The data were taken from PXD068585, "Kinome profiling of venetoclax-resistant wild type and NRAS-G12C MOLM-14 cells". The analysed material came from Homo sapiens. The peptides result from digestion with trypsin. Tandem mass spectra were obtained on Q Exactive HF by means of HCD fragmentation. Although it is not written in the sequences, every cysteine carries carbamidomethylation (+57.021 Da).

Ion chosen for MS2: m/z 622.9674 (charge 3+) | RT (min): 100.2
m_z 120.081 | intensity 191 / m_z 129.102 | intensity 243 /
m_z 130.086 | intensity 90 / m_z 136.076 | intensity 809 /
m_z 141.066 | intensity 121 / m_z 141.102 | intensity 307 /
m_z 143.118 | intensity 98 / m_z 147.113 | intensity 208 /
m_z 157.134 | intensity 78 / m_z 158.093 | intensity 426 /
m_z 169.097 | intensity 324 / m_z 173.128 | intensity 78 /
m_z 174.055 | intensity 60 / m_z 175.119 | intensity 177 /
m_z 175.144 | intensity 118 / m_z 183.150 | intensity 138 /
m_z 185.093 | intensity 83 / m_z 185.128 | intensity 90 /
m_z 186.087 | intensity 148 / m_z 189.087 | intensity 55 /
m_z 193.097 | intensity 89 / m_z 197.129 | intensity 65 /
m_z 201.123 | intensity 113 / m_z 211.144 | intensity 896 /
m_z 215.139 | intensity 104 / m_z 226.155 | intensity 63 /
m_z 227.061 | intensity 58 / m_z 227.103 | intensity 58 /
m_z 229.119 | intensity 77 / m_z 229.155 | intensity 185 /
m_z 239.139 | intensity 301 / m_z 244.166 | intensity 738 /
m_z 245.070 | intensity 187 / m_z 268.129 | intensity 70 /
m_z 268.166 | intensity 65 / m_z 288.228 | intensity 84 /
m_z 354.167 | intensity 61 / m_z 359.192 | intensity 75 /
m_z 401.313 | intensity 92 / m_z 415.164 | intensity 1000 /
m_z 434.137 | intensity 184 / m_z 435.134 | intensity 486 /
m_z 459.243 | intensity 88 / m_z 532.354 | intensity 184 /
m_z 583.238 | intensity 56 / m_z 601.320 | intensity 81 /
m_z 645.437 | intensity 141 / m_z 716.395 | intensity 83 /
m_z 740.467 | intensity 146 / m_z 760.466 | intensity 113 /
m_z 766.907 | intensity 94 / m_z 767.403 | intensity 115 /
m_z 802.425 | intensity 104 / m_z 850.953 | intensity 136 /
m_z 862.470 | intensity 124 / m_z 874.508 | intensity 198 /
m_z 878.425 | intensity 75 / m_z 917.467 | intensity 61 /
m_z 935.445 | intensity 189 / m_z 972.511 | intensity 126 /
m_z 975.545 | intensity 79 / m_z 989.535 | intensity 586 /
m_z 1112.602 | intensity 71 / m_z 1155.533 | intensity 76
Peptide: NAPSTAGLGYGSW[+3.9949]EIDPK
Estimated probability: 40%
Other candidates: anything else (60%)
Measured neutral mass: 1865.880 Da
Ions assigned:
- 147.113: y1+
- 244.166: y2+
- 359.192: y3+
- 601.320: y5+
- 878.425: y7+
- 935.445: y8+
- 1155.533: y10+
- 186.087: b2+
- 129.102: y1-H2O+
- 130.086: y1-NH3+
- 226.155: y2-H2O+
- 158.093: a2+
- 136.076: Imm-Y